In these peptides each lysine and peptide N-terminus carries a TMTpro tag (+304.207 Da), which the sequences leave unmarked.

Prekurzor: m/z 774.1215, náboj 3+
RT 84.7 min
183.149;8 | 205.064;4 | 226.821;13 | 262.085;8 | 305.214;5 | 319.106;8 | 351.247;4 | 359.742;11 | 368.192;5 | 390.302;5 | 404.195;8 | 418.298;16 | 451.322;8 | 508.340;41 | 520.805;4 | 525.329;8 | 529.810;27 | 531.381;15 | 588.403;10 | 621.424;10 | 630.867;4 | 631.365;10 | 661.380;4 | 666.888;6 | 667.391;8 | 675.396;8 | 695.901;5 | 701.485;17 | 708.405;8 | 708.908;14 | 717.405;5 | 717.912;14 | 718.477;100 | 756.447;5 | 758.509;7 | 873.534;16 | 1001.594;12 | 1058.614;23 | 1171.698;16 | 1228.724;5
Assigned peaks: y1 = 451.32; y2 = 508.34; y3 = 621.42; y4 = 718.48; y4^2 = 359.74; b1 = 418.30; b2 = 531.38; b3 = 588.40; b4 = 701.49; b5 = 758.51; b6 = 873.53; b7 = 1001.59; b8 = 1058.61; b9 = 1171.70; b10 = 1228.72; a1 = 390.30; int(GM[+15.9949]) = 205.06; int(GGM[+15.9949]) = 262.09; int(GGM[+15.9949]G) = 319.11; whole tag = 305.21
Putative peptide: ILGLGDQGIGGM[+15.9949]GIPIGK [99%]
Calculated mass: 2319.3481 Da
Mass error: -2.4 ppm
Intensity explained: 67%
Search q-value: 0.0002
Precursor neutral mass: 2319.343 Da
Stretches of unproven order: G11-I14

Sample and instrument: Species: Bdellovibrio bacteriovorus HD100. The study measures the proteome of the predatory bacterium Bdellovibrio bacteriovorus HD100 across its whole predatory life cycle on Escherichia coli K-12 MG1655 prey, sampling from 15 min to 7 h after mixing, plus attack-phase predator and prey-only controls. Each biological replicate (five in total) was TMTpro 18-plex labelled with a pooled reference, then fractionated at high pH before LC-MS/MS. The sample: strain: HD100 and K-12 MG1655; material: cell pellet; genotype: wild type; medium: Ca/HEPES buffer. Protease used: trypsin. Mass spectrometer: Orbitrap Fusion Lumos.